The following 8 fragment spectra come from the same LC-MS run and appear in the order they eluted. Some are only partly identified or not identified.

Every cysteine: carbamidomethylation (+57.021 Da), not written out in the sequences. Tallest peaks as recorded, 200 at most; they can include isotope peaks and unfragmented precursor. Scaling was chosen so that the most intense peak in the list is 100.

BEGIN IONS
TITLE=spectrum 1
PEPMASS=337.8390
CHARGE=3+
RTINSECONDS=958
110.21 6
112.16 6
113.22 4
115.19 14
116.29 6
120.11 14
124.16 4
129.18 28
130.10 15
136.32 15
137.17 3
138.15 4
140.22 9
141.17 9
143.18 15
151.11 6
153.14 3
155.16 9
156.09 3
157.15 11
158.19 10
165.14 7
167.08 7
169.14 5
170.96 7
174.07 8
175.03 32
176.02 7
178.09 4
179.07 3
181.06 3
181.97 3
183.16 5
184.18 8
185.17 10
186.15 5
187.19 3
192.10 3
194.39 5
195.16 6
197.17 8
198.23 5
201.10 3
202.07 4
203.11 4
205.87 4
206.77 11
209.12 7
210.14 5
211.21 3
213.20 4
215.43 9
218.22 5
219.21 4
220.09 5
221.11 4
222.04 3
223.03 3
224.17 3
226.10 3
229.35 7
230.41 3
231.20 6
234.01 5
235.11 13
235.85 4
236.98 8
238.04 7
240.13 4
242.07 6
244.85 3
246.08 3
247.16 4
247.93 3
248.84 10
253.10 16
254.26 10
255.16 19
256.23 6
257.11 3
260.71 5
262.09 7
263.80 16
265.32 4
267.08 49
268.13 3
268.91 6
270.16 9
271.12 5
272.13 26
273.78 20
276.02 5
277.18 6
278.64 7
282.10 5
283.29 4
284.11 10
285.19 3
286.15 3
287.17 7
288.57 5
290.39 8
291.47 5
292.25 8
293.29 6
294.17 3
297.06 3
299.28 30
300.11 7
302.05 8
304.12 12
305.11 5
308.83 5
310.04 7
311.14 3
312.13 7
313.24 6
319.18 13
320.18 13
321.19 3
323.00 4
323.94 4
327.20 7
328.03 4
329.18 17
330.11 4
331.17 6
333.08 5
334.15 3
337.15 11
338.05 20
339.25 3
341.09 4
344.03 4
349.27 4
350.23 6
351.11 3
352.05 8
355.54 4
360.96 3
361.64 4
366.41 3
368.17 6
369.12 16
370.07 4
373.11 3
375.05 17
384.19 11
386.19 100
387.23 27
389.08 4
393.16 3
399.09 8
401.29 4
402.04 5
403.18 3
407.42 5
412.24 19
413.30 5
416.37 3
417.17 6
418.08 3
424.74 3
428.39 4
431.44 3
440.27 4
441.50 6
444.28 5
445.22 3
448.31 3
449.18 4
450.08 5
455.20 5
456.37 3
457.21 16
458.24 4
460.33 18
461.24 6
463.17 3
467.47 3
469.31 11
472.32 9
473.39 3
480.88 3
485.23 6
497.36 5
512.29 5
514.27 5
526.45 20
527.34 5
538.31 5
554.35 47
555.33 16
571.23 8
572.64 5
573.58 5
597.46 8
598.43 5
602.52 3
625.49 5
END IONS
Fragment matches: no assignments
Possible sequences: unknown
Observed mass: 1010.495 Da

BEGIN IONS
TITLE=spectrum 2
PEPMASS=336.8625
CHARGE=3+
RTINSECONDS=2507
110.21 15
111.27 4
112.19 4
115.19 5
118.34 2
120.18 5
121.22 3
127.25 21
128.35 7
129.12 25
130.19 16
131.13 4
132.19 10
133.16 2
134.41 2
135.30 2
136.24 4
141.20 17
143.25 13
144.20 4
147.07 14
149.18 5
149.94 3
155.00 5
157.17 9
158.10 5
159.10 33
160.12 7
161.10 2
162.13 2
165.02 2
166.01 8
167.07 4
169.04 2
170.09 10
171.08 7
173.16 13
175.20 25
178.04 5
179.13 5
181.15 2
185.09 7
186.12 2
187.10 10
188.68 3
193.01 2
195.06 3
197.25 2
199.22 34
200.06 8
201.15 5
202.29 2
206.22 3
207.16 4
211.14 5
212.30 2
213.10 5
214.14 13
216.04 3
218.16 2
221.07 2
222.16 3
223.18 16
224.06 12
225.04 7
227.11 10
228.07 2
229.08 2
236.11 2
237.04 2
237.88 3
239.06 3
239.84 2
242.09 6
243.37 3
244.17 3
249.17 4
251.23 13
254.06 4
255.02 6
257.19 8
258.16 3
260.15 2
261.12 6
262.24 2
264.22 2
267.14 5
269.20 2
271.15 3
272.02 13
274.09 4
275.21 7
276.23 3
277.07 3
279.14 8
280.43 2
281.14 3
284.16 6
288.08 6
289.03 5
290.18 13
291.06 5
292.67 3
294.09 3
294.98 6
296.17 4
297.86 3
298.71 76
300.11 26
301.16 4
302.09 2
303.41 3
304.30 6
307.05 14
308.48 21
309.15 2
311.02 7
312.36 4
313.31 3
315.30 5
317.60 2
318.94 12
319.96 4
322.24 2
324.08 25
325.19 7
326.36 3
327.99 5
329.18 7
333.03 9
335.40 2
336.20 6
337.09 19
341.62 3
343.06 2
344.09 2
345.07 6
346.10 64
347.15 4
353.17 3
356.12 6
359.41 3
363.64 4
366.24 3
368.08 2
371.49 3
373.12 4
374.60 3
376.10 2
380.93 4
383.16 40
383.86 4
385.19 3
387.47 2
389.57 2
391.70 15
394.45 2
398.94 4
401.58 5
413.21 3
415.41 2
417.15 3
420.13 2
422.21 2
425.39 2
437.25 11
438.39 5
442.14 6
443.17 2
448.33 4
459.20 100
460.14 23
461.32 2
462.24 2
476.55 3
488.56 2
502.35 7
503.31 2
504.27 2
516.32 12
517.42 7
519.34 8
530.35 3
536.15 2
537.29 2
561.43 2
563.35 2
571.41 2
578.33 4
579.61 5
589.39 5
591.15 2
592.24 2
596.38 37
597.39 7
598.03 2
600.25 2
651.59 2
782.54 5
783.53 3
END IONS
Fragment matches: 175.20 y1 +R, 346.10 y3 +GN, 459.20 y4 +I, 596.38 y5 +H, 298.71 y5^2, 391.70 y6^2 +W, 227.11 b2 +LI, 413.21 b3 +W, 157.17 y1-H2O, 199.22 a2, 110.21 imm H, 159.10 imm W, 460.14 y4+i, 597.39 y5+i
Possible sequences: {"LIWHIGNR": "95%"}
Mods: none | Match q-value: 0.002 | Observed mass: 1007.566 Da

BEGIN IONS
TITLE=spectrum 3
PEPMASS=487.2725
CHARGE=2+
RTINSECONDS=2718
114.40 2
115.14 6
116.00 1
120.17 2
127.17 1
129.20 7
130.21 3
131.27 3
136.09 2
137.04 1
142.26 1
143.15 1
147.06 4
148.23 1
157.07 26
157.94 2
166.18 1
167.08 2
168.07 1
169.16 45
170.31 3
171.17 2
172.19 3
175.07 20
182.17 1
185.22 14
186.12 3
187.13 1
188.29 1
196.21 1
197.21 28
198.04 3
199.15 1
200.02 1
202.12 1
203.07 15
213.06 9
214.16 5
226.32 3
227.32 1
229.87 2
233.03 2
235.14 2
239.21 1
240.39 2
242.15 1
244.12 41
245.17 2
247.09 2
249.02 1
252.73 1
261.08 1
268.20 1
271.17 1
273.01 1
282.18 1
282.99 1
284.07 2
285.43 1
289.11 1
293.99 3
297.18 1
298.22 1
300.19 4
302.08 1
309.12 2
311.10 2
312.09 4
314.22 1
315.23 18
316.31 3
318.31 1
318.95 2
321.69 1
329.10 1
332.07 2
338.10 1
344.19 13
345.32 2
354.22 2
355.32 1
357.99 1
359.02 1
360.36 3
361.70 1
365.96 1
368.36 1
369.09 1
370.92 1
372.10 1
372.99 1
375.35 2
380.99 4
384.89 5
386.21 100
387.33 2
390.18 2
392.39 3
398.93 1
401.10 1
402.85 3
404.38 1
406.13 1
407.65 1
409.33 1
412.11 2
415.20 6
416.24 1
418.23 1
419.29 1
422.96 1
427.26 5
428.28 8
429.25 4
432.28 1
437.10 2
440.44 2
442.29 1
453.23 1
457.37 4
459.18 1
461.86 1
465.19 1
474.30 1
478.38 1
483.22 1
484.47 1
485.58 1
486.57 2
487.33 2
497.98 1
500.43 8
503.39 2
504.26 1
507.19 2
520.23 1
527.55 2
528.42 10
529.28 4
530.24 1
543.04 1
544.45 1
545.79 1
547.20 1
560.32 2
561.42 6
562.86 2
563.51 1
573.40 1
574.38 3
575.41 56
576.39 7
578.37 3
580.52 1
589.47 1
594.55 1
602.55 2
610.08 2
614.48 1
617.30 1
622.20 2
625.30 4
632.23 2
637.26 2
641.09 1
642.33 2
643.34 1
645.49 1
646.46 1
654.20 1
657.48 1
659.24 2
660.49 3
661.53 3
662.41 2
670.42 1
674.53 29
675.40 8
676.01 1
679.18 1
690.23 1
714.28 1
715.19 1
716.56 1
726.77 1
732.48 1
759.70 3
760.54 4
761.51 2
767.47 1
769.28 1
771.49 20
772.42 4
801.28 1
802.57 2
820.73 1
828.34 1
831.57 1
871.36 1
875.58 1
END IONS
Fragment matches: 147.06 y1 +K, 244.12 y2 +P, 315.23 y3 +A, 428.28 y4 +I, 575.41 y5 +F, 674.53 y6 +V, 771.49 y7 +P, 386.21 y7^2, 203.07 b2 +SD, 300.19 b3 +P, 129.20 y1-H2O, 175.07 a2, 576.39 y5+i, 675.40 y6+i, 772.42 y7+i
Possible sequences: {"SDPVFIAPK": "98%"}
Mods: none | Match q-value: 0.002 | Observed mass: 972.530 Da

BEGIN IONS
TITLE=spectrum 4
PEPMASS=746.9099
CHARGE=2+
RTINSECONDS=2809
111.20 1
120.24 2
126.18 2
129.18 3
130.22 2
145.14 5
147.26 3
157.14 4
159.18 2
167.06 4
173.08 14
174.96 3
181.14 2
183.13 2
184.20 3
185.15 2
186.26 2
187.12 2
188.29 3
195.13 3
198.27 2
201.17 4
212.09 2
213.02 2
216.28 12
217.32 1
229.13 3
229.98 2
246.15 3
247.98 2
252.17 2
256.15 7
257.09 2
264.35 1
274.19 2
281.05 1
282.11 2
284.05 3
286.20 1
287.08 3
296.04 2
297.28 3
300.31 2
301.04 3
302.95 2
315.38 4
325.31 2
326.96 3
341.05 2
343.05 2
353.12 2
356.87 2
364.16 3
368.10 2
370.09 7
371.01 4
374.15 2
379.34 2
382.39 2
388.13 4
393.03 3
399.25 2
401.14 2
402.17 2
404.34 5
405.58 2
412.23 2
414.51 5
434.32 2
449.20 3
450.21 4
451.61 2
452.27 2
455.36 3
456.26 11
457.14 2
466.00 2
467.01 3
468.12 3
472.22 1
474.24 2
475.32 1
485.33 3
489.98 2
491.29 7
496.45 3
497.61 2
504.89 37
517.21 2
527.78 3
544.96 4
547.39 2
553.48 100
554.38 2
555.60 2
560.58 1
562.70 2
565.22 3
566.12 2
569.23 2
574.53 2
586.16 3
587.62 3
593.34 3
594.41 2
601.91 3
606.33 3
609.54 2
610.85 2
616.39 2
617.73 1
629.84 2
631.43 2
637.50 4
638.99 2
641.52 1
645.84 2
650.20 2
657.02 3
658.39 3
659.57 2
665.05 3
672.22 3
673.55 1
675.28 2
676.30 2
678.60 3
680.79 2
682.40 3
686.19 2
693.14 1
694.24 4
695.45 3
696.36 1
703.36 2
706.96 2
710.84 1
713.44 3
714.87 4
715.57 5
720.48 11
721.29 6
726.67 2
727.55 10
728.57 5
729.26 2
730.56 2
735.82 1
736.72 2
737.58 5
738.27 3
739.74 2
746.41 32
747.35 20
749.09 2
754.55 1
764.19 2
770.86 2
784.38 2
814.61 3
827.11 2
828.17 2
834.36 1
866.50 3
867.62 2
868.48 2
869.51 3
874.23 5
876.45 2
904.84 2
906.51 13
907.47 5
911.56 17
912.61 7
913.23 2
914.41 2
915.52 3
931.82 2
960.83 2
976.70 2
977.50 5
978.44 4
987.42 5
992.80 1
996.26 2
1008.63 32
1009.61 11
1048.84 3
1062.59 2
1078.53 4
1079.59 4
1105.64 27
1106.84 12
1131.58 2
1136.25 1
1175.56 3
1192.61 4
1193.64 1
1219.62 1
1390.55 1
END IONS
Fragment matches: 727.55 y7, 911.56 y9 +PS, 456.26 y9^2, 1008.63 y10 +P, 504.89 y10^2, 1105.64 y11 +P, 553.48 y11^2, 173.08 b2 +TA, 274.19 b3 +T, 388.13 b4 +N, 485.33 b5 +P, 157.14 y1-H2O, 256.15 b3-H2O, 565.22 b6-NH3, 145.14 a2, 246.15 a3, 728.57 y7+i, 912.61 y9+i, 1009.61 y10+i
Possible sequences: {"TATNPPPSPIATGLR": "98%"}
Mods: none | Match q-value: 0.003 | Observed mass: 1491.805 Da

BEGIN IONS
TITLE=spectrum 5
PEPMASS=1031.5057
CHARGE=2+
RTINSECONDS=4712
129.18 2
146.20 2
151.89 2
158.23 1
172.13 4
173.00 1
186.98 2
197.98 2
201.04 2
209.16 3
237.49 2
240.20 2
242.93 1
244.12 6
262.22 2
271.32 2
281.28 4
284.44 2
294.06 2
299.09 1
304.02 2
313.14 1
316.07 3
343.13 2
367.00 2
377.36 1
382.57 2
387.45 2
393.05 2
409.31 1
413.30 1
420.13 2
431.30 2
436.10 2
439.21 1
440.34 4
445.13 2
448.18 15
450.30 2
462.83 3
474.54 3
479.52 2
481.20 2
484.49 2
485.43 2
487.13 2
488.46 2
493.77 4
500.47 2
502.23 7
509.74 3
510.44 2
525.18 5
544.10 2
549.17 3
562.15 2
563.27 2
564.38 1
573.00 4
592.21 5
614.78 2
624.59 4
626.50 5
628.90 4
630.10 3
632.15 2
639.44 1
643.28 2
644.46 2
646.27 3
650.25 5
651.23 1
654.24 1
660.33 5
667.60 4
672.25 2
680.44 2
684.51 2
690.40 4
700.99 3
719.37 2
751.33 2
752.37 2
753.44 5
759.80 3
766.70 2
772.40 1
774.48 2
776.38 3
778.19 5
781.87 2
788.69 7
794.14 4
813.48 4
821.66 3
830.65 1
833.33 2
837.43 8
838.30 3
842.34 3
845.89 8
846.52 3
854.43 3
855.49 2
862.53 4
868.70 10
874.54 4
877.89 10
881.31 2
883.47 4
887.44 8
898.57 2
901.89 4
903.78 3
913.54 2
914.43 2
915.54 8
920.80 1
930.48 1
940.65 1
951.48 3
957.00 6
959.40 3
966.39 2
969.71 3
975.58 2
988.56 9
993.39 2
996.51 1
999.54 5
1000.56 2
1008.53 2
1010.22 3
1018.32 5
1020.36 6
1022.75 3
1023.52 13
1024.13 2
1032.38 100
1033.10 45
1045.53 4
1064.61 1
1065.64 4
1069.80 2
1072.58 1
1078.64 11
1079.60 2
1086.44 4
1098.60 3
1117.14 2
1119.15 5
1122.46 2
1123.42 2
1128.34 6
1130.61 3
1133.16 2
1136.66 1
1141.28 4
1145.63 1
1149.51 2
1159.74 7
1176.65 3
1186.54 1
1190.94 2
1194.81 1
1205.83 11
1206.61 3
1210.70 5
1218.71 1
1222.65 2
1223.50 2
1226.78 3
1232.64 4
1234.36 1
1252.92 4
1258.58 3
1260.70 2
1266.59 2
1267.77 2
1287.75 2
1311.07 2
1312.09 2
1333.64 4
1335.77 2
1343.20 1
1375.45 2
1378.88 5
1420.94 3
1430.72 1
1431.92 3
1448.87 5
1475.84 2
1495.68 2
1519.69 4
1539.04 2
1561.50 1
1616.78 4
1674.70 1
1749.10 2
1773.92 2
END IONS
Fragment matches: no assignments
Possible sequences: none found
Observed mass: 2060.997 Da

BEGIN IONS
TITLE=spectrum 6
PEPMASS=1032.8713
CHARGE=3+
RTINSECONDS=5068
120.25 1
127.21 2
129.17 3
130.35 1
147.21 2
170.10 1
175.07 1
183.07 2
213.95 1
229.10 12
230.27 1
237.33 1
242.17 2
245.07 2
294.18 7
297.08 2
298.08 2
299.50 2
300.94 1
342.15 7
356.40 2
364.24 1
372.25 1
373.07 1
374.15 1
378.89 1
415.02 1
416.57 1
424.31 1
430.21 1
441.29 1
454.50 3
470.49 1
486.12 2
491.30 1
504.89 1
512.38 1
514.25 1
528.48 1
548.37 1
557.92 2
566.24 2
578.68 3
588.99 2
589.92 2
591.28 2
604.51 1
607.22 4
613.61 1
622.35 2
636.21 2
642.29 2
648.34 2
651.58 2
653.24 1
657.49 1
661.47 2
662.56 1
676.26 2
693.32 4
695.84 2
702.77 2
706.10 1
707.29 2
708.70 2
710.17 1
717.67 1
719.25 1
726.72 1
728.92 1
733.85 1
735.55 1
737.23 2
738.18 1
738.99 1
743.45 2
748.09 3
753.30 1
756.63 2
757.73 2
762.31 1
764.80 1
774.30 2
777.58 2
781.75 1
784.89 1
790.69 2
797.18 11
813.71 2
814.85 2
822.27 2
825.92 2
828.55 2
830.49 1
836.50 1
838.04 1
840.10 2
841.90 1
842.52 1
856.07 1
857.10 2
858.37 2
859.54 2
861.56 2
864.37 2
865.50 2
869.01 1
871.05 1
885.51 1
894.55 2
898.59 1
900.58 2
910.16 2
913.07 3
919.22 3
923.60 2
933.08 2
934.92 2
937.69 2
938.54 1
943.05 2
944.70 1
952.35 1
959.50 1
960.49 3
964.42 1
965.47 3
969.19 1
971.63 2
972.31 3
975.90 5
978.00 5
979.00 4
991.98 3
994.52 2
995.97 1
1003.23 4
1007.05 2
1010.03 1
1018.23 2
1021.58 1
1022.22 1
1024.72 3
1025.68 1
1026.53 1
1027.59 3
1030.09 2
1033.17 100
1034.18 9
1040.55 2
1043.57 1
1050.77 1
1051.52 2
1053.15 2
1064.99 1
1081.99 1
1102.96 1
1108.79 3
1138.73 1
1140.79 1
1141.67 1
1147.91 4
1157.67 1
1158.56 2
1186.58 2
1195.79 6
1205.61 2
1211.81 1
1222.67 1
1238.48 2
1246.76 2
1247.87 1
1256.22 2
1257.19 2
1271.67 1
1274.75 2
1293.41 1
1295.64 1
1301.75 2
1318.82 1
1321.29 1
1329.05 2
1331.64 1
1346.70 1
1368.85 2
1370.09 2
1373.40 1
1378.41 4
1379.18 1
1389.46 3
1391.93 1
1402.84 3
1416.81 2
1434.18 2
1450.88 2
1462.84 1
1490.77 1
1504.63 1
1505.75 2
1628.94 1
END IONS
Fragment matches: no assignments
Possible sequences: unassigned
Observed mass: 3095.592 Da

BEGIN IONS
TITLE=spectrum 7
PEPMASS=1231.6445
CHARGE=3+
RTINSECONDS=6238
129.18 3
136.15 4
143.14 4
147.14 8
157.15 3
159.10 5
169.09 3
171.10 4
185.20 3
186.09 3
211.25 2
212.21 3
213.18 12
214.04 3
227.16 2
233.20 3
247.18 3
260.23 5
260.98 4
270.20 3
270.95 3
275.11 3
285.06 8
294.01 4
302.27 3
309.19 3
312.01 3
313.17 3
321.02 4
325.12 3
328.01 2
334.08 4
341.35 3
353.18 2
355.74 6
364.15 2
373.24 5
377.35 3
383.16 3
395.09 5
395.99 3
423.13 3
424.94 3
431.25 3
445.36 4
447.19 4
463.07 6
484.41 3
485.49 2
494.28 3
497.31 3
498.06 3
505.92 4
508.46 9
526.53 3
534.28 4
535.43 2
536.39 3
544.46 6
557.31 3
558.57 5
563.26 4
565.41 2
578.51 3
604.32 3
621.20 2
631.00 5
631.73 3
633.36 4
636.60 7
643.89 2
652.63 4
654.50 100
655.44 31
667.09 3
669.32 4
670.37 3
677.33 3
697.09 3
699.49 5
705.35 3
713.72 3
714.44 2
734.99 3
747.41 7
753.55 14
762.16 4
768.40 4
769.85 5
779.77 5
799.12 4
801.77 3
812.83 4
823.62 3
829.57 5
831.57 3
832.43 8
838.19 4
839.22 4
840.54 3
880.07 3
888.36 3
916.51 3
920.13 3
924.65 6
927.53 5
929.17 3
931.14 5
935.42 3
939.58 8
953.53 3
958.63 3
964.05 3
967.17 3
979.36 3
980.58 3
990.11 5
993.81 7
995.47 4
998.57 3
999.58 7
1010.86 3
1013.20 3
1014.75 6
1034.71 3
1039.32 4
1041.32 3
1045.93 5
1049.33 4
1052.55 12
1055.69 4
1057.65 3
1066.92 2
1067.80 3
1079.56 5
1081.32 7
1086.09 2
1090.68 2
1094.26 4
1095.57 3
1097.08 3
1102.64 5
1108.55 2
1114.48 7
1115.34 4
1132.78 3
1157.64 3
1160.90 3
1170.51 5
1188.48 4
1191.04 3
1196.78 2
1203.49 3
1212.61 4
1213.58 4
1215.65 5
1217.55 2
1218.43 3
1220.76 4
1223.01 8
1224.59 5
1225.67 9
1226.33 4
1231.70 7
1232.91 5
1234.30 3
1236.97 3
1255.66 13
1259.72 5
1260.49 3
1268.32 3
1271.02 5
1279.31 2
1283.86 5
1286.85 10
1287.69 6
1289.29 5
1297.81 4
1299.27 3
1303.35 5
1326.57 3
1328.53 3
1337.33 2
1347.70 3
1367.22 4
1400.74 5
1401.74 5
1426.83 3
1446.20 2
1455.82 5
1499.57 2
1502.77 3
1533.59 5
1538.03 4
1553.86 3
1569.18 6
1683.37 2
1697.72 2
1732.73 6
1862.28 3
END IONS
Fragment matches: 147.14 y1 +K, 260.23 y2 +L, 373.24 y3 +I, 654.50 y6 +PPS, 753.55 y7 +V, 916.51 y8 +Y, 1102.64 y9 +W, 1286.85 y11 +PS, 1400.74 y12 +N, 213.18 b2 +VI, 497.31 b5 +VGK, 1225.67 precursor-H2O^3, 136.15 imm Y, 159.10 imm W, 655.44 y6+i, 1287.69 y11+i, 1401.74 y12+i
Possible sequences: {"VIVGKPTSPTPTFSGMMEYAVVNPSWYVPPSILK": "90%"}
Mods: none | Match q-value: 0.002 | Observed mass: 3691.912 Da

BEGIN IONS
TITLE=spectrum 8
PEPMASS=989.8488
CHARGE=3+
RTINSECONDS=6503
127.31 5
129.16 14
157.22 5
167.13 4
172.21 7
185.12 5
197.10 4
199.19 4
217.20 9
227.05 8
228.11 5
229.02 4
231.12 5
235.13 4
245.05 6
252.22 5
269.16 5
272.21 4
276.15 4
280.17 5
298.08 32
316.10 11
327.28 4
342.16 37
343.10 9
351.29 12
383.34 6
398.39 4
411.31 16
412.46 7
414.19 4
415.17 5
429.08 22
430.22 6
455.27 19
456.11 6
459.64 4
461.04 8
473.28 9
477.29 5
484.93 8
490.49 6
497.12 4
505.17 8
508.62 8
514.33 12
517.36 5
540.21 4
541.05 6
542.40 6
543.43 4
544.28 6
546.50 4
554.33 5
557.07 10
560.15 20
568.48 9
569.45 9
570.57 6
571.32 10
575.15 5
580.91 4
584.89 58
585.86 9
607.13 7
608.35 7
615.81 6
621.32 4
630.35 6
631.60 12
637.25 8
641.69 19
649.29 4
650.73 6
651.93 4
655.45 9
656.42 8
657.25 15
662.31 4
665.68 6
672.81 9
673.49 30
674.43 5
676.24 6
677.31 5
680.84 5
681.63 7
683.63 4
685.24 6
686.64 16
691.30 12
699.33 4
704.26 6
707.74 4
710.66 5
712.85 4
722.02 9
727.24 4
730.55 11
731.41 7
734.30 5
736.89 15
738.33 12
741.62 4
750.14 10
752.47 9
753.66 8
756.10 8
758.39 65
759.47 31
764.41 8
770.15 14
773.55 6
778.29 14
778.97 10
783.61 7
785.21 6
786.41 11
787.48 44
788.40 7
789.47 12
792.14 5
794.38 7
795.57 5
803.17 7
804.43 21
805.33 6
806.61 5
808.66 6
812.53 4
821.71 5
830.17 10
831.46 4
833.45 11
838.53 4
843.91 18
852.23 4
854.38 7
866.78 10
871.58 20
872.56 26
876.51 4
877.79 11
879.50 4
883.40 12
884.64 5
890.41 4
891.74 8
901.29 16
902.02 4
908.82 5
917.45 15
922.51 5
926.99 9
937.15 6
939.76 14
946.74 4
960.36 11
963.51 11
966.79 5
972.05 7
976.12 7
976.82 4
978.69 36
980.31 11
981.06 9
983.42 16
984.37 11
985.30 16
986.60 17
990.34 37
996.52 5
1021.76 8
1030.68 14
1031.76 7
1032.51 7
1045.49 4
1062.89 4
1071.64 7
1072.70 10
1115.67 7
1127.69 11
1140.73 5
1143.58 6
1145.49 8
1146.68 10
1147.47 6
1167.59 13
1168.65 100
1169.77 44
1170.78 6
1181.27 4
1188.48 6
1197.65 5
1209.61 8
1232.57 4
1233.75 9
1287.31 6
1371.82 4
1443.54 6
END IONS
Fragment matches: 351.29 y3 +GFK, 514.33 y4 +Y, 758.39 y6 +PF, 871.58 y7 +L, 1071.64 y9 +SI, 1168.65 y10 +P, 584.89 y10^2, 641.69 y11^2 +I, 517.36 b4, 673.49 b6 +GV, 804.43 b7 +M, 917.45 b8 +L, 1030.68 b9 +L, 1232.57 b11 +DS, 787.48 b14^2 +PED, 843.91 b15^2 +L, 129.16 y1-H2O, 655.45 b6-H2O, 786.41 b7-H2O, 1127.69 b10-H2O, 674.43 b6+i, 759.47 y6+i, 805.33 b7+i, 1031.76 b9+i, 1169.77 y10+i
Possible sequences: {"LKDCGVMLLDSPEDLIPSILPFYGFK": "99%"}
Mods: only the fixed ones | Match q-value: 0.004 | Observed mass: 2966.525 Da

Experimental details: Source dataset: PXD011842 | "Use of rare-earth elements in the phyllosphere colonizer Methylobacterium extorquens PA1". Sample organism: Methylorubrum extorquens PA1. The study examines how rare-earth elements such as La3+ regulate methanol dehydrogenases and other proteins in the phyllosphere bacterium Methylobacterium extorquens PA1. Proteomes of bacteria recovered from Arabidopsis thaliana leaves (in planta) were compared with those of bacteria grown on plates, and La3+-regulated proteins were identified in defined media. Recorded for this sample: strain: PA1; material: bacterial cells. Protease: trypsin. The measurements used Orbitrap Fusion as the mass spectrometer and HCD for fragmentation. Fragment tolerance: 0.5 m/z.